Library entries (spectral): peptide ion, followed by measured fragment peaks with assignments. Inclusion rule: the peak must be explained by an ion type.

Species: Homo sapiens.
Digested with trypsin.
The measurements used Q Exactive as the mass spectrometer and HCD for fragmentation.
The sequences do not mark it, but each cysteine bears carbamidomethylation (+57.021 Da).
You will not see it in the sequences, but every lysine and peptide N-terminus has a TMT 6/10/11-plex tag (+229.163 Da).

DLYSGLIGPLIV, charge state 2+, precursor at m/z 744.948
136.076 / 2 <imm. Y>,
155.081 / 30 <GP internal>,
183.149 / 27 <PL-CO internal>,
199.180 / 3 <LI-CO internal>,
211.144 / 15 <PL internal>,
227.175 / 1 <LI internal>,
230.170 / 6 <whole tag>,
231.170 / 7 <y(2)>,
268.165 / 25 <IGP internal>,
324.228 / 3 <PLI internal>,
345.197 / 17 <b(1)>,
381.249 / 7 <LIGP internal>,
430.286 / 6 <a(2)>,
458.281 / 20 <b(2)>,
593.350 / 5 <a(3)>,
621.344 / 19 <b(3)>,
680.381 / 3 <a(4)>,
690.366 / 4 <b(4)-H2O>,
708.377 / 13 <b(4)>,
737.403 / 2 <a(5)>,
747.388 / 12 <b(5)-H2O>,
765.398 / 82 <b(5)>,
850.487 / 33 <a(6)>,
860.472 / 5 <b(6)-H2O>,
878.481 / 100 <b(6)>,
963.574 / 5 <a(7)>,
991.565 / 32 <b(7)>,
1048.587 / 57 <b(8)>,
1258.729 / 4 <b(10)>
P(correct): 99%

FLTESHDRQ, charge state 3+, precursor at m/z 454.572
120.081 / 9 <imm. F>,
230.170 / 100 <whole tag>,
278.135 / 12 <y(4)²⁺>,
286.151 / 6 <y(2)-NH3>,
303.178 / 21 <y(2)>,
321.651 / 5 <y(5)²⁺>,
349.244 / 17 <a(1)>,
377.239 / 70 <b(1)>,
418.205 / 22 <y(3)>,
462.329 / 9 <a(2)>,
490.323 / 36 <b(2)>,
555.263 / 12 <y(4)>,
563.377 / 5 <a(3)>,
573.361 / 22 <b(3)-H2O>,
591.371 / 21 <b(3)>,
625.269 / 7 <y(5)-NH3>,
642.296 / 16 <y(5)>,
692.418 / 6 <a(4)>,
720.414 / 14 <b(4)>,
771.339 / 5 <y(6)>,
807.445 / 5 <b(5)>
P(correct): 99%

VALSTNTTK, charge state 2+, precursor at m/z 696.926
230.170 / 100 <whole tag>,
301.244 / 24 <a(1)>,
329.239 / 39 <b(1)>,
358.269 / 2 <y(1)-H2O>,
372.280 / 3 <a(2)>,
376.276 / 23 <y(1)>,
400.276 / 37 <b(2)>,
477.324 / 17 <y(2)>,
485.364 / 4 <a(3)>,
513.360 / 16 <b(3)>,
578.372 / 3 <y(3)>,
600.392 / 13 <b(4)>,
683.428 / 2 <b(5)-H2O>,
692.414 / 8 <y(4)>,
793.461 / 4 <y(5)>,
815.485 / 4 <b(6)>,
880.494 / 17 <y(6)>,
993.580 / 10 <y(7)>,
1064.617 / 20 <y(8)>
P(correct): 99%